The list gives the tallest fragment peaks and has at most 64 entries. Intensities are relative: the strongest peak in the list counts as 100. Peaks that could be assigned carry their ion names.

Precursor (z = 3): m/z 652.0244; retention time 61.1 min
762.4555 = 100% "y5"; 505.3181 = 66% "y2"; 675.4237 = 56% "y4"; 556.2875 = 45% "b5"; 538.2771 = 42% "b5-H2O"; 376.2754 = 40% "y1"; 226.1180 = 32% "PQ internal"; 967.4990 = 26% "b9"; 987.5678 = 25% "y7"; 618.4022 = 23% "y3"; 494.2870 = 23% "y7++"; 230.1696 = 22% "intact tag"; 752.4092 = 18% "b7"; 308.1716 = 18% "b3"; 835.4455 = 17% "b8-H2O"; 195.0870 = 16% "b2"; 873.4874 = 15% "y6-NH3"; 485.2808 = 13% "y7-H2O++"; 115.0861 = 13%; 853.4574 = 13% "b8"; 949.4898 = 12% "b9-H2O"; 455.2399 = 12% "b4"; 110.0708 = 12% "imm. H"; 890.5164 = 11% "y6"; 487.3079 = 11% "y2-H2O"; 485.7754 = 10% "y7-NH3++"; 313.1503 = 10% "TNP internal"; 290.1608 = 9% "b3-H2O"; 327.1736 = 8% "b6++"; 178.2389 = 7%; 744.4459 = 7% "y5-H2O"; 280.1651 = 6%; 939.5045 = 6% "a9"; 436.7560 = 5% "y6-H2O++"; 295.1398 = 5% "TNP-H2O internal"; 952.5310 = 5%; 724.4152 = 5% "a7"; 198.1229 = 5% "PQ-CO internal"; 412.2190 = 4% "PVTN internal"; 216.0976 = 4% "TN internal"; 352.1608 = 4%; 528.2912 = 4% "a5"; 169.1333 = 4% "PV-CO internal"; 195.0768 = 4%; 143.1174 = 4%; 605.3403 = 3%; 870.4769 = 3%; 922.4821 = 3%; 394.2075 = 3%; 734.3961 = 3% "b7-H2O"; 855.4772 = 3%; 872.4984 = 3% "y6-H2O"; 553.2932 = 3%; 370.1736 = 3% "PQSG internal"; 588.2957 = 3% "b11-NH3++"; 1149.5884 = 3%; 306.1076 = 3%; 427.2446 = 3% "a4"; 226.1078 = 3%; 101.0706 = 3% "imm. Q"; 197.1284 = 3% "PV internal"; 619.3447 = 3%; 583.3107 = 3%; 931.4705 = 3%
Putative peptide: HGIFTPVTNPQSGLEK[+229.1629] (99%)
Mods: a TMT 6/10/11-plex tag on K16 | Elemental formula: C85[13C]4H141N22[15N]O26 | Explained intensity: 91% | Bond coverage: 14 of 15 | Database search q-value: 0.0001 | Protein match: Plasminogen (PLG, A0ABI7ZLQ3) | Protein's organism: Felis catus | Measured neutral mass: 1953.051 Da

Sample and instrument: Taxonomy: Felis catus. Sample conditions: material: kidney medulla. The protein sample was treated with trypsin for digestion. The mass spectrometer was Orbitrap Fusion Lumos.